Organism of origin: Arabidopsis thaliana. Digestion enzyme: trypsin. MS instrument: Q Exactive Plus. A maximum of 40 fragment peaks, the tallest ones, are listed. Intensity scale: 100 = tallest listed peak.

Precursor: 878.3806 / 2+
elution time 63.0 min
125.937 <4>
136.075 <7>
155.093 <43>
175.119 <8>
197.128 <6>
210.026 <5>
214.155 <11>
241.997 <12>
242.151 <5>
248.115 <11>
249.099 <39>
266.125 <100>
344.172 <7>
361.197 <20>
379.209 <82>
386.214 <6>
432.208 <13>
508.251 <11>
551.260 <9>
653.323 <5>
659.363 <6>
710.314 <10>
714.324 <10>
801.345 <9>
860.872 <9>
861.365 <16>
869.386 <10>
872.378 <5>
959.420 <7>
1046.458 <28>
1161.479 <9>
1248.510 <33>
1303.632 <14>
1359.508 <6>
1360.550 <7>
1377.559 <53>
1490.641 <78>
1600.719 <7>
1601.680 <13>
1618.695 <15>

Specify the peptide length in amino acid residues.
Length: 16 residues.

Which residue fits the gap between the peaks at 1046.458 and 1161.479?
That is a gap of 115.021, so it matches aspartate (D) (residue mass 115.027).

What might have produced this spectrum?
HQIESDSSSAYGDGFR, 99%

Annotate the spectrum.
175.12 y1+
551.26 y5+
714.32 y6+
959.42 y9+
1046.46 y10+
1161.48 y11+
1248.51 y12+
1490.64 y14+
1618.70 y15+
266.13 b2+
379.21 b3+
508.25 b4+
710.31 b6+
1377.56 b13+
1601.68 y15-NH3+
801.35 y15-NH3++
248.12 b2-H2O+
249.10 b2-NH3+
361.20 b3-H2O+
869.39 parent-H2O++
214.16 QI-CO internal
242.15 QI internal
136.08 imm(Y)

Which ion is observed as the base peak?
What appears at m/z 266.125 is b2+, namely the first 2 residues (HQ), charge 1+.

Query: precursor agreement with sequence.
The calculated value is m/z 878.3821, and the resulting error is -1.7 ppm.

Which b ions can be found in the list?
b2, b3, b4, b6 and b13.

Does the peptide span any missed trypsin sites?
No site was missed.